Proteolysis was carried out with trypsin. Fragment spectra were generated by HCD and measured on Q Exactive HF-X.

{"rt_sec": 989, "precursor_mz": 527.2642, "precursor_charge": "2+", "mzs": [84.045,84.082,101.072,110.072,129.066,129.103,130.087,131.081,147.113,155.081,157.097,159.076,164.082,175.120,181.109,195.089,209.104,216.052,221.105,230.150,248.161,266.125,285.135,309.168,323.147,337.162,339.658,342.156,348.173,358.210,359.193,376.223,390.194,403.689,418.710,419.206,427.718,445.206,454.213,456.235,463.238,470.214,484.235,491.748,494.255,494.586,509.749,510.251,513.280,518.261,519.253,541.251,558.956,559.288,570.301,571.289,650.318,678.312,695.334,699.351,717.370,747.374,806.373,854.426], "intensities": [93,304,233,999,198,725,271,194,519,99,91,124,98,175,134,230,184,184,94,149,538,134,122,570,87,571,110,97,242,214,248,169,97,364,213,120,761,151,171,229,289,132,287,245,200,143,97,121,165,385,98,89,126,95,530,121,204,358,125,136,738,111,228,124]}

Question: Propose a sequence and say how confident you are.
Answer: AGAHFGHQTK, probability 0.99

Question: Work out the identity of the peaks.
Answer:
- immonium Q-NH3, 84.045
- immonium K-NH3, 84.082
- a2, 101.072
- immonium H, 110.072
- b2, 129.066
- y1-H2O, 129.103
- y1-NH3, 130.087
- y1, 147.113
- internal-AH-CO, 181.109
- internal-GH, 195.089
- internal-AH, 209.104
- y2-H2O, 230.150
- y2, 248.161
- internal-HQ, 266.125
- internal-HF, 285.135
- a4, 309.168
- internal-GHQ, 323.147
- b4, 337.162
- b7²⁺, 339.658
- internal-HFG, 342.156
- y3-H2O, 358.210
- y3, 376.223
- b8²⁺, 403.689
- y7-H2O²⁺, 418.710
- y7-NH3²⁺, 419.206
- y7²⁺, 427.718
- b9-H2O²⁺, 445.206
- b9²⁺, 454.213
- a5, 456.235
- y8²⁺, 463.238
- internal-FGHQ, 470.214
- b5, 484.235
- y9²⁺, 491.748
- y4, 513.280
- prec-H2O²⁺, 518.261
- b6, 541.251
- y5, 570.301
- a7, 650.318
- b7, 678.312
- y6, 717.370
- b8, 806.373
- y7, 854.426